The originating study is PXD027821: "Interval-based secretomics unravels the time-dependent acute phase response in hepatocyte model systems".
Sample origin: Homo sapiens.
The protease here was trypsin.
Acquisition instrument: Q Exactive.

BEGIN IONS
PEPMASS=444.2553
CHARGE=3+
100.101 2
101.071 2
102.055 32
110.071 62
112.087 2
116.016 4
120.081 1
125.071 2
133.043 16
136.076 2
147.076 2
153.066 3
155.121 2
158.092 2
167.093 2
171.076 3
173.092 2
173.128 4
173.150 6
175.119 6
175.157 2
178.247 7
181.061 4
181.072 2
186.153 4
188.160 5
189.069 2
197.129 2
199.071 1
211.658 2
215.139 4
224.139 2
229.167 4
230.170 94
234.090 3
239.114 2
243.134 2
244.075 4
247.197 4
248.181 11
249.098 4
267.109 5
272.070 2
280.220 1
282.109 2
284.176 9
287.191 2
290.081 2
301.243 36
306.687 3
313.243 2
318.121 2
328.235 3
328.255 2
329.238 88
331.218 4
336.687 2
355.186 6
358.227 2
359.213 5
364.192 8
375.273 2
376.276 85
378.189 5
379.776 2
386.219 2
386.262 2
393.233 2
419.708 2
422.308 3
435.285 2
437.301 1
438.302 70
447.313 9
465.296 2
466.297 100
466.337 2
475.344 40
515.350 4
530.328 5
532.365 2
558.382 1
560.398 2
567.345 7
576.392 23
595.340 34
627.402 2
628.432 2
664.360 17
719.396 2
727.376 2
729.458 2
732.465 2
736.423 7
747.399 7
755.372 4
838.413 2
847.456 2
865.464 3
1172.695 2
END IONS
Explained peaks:
376.276: y1
475.344: y2
576.392: y3
736.423: y4
865.464: y5
329.238: b1
466.297: b2
595.340: b3
755.372: b4
378.189: b4^2
558.382: y3-H2O
719.396: y4-NH3
847.456: y5-H2O
838.413: b5-H2O
419.708: b5-H2O^2
301.243: a1
438.302: a2
567.345: a3
727.376: a4
239.114: internal HE-CO
249.098: internal HE-H2O
267.109: internal HE
272.070: internal EC(+57.02)-H2O
290.081: internal EC(+57.02)
102.055: immonium E
110.071: immonium H
133.043: immonium C(cam)
230.170: tag ion
Candidate sequences:
- (+229.16)-VHEC(+57.02)TVK(+229.16) (99%)
Elemental formula: C52[13C]8H101N13[15N]2O16S; Intensity explained: 75%; Cleavages seen: 6 of 6; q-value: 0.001; Precursor neutral mass: 1329.744 Da